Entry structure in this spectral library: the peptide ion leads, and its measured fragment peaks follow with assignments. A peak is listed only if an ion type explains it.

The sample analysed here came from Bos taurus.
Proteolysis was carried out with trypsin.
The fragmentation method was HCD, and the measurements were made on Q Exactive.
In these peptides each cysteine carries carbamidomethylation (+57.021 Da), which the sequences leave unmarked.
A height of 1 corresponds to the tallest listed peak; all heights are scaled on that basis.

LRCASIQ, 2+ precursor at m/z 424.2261
60.045 : 0.052 (imm(S)) | 84.045 : 0.464 (imm(Q-NH3)) | 86.097 : 1.000 (imm(L/I))
101.071 : 0.127 (imm(Q)) | 129.066 : 0.042 (y1-H2O) | 130.050 : 0.600 (y1-NH3)
133.043 : 0.023 (imm(C(cam))) | 147.077 : 0.669 (y1) | 232.075 : 0.030 (int(CA))
253.166 : 0.075 (b2-NH3) | 260.161 : 0.047 (y2) | 270.193 : 0.027 (b2)
294.649 : 0.026 (b5 2+) | 430.223 : 0.030 (b3) | 473.262 : 0.038 (a4)
501.259 : 0.023 (b4) | 560.297 : 0.083 (a5) | 570.281 : 0.088 (b5-H2O)
588.291 : 0.205 (b5) | 673.383 : 0.240 (a6) | 701.383 : 0.040 (b6)
Probability: 0.95